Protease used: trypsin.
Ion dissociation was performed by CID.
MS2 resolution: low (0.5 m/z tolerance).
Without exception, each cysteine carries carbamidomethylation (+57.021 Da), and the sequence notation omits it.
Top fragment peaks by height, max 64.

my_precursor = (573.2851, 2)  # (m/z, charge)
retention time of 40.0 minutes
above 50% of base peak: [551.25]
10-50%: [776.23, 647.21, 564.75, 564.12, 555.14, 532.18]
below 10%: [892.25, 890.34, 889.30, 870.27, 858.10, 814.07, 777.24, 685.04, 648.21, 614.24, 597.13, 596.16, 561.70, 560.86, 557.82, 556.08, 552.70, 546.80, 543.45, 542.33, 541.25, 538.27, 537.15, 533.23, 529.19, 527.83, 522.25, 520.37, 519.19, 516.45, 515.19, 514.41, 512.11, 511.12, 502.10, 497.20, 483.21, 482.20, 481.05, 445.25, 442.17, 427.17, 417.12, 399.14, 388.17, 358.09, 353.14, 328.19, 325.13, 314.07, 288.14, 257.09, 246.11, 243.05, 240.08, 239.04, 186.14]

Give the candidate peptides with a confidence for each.
1. QQIEDPIM[Oxidation]R 98%

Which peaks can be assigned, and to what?
  240.08 b2-NH3
  257.09 b2
  353.14 b3-NH3
  445.25 y7++
  482.20 b4-NH3
  483.21 b4-NH3 iso1
  532.18 y4
  533.23 y4 iso1
  564.12 precursor-H2O++
  597.13 b5-NH3
  647.21 y5
  648.21 y5 iso1
  776.23 y6
  777.24 y6 iso1
  889.30 y7
  890.34 y7 iso1

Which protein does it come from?
Uncharacterized electron transport protein YkgF (ykgF, P77536), residues 16 to 24.

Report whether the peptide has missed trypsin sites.
No missed sites.

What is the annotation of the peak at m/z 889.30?
The peak at m/z 889.30 comes from y7, that is, the last 7 residues (IEDPIMR), charge 1+.